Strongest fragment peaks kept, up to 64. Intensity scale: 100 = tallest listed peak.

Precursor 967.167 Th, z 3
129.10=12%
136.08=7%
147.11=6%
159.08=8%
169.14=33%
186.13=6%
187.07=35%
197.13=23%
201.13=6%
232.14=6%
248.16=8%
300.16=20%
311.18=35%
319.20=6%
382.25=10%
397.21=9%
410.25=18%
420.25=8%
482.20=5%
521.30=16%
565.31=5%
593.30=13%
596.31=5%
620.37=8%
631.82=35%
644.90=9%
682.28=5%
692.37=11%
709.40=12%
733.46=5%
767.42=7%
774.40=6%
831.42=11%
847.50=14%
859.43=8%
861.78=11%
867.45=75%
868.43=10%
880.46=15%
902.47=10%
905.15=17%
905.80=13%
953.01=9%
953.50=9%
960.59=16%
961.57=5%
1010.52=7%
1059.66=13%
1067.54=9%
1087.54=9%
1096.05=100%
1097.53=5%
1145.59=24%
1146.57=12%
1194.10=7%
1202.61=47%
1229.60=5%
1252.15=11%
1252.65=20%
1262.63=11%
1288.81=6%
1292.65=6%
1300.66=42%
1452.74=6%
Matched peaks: {"y1 +K": 147.11, "y2 +T": 248.16, "y3 +A": 319.20, "y4 +T": 420.25, "y5 +T": 521.30, "y6 +V": 620.37, "y7 +L": 733.46, "y8 +N": 847.50, "y9 +I": 960.59, "y10 +V": 1059.66, "y12 +TK": 1288.81, "y12^2+": 644.90, "y17^2+": 953.01, "y18^2+ +D": 1010.52, "y19^2+ +N": 1067.54, "y20^2+ +G": 1096.05, "y21^2+ +V": 1145.59, "y22^2+ +N": 1202.61, "y23^2+ +V": 1252.15, "y24^2+ +P": 1300.66, "y24^3+": 867.45, "y25^3+ +L": 905.15, "b2 +GE": 187.07, "b3 +L": 300.16, "b4 +P": 397.21, "b7 +VNV": 709.40, "b9 +GN": 880.46, "y1-H2O": 129.10, "y20-NH3^2+": 1087.54, "y22-NH3^2+": 1194.10, "b6-NH3": 593.30, "b7-NH3": 692.37, "a2": 159.08, "int(PV-CO)": 169.14, "int(PV)": 197.13, "int(VT)": 201.13, "int(PVN)": 311.18, "int(PVNV)": 410.25, "y23^2+ 13C": 1252.65}
Rank 1: GELPVNVGNDEQDEDTKVINLVTTATK (confidence 0.99)
Modified residues: none | Formula: C122H203N33O48 | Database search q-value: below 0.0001

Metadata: The sample: material: bacterial cells; medium: meat simulation medium; time: exponential growth phase. Enzymatic digestion was performed using trypsin. Instrument used: Q Exactive HF-X. Fragmentation used: HCD.